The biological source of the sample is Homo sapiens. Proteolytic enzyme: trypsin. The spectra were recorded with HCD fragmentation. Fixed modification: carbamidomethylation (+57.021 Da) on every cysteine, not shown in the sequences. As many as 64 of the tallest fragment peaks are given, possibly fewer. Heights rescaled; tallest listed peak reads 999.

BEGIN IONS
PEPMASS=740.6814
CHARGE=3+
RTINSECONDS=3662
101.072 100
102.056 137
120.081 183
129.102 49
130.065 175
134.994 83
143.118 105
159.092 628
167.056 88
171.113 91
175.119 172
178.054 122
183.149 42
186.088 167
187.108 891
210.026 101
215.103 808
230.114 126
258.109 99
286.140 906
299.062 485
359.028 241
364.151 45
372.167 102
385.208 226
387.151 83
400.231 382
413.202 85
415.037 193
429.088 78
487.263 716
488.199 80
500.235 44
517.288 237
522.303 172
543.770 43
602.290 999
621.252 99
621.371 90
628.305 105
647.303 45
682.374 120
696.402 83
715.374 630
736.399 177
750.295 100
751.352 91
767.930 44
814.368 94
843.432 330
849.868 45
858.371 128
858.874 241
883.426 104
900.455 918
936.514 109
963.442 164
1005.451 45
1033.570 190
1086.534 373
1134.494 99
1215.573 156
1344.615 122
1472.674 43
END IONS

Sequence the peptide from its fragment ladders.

A neutral mass of 2219.022 Da follows from the precursor at m/z 740.6814 with charge 3+.

Take water plus a proton (19.018) as the start and read the y series from the C-terminus:
y1 175.119: +156.101 = R
y3 400.231: +225.112 = a mass that would fit P + Q
y4 487.263: +87.032 = S
y5 602.290: +115.027 = D
y6 715.374: +113.084 = L/I
y7 843.432: +128.058 = Q
y8 900.455: +57.023 = G
y9 1086.534: +186.079 = W
y10 1215.573: +129.039 = E
y11 1344.615: +129.042 = E
y12 1472.674: +128.059 = Q
Taking the last y ion from MH+ leaves 747.36 = a stretch that the mass alone does not identify

b series (read from the N-terminus; start 1.007, a proton):
b2 215.103: +214.096 = a mass that would fit D + V
b3 286.140: +71.037 = A
b4 385.208: +99.068 = V
b5 500.235: +115.027 = D
b6 647.303: +147.068 = F
b(n) 1005.451: +358.148 = a stretch that the mass alone does not identify
b(n) 1134.494: +129.043 = E

The complement of y 1472.674 lies 101.06 from b 647.303: T

The steps fix (214.096 Da)AVDFTQEEWGQLDS(225.112 Da)R, where a mass stands for residues that they leave open. L = Leu or Ile.

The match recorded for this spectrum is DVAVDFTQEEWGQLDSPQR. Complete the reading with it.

DV weighs 214.095, for the gap of 214.096.
PQ weighs 225.111, for the gap of 225.112.
Peptide mass: 2219.013 Da (calculated).

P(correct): 99%
Peaks accounted for: 101.072 is Imm-Q | 102.056 is Imm-E | 120.081 is Imm-F | 143.118 is internal VA-CO | 159.092 is Imm-W | 171.113 is internal VA | 175.119 is y1 | 186.088 is internal GQ | 187.108 is a2 | 215.103 is b2 | 230.114 is internal TQ | 258.109 is internal QE | 286.140 is b3 | 364.151 is internal DFT | 372.167 is internal WGQ | 385.208 is b4 | 387.151 is internal QEE | 400.231 is y3 | 413.202 is internal LDSP | 487.263 is y4 | 488.199 is internal TQEE | 500.235 is b5 | 543.770 is y9²⁺ | 602.290 is y5 | 647.303 is b6 | 715.374 is y6 | 843.432 is y7 | 883.426 is y8-NH3 | 900.455 is y8 | 1005.451 is b9 | 1086.534 is y9 | 1134.494 is b10 | 1215.573 is y10 | 1344.615 is y11 | 1472.674 is y12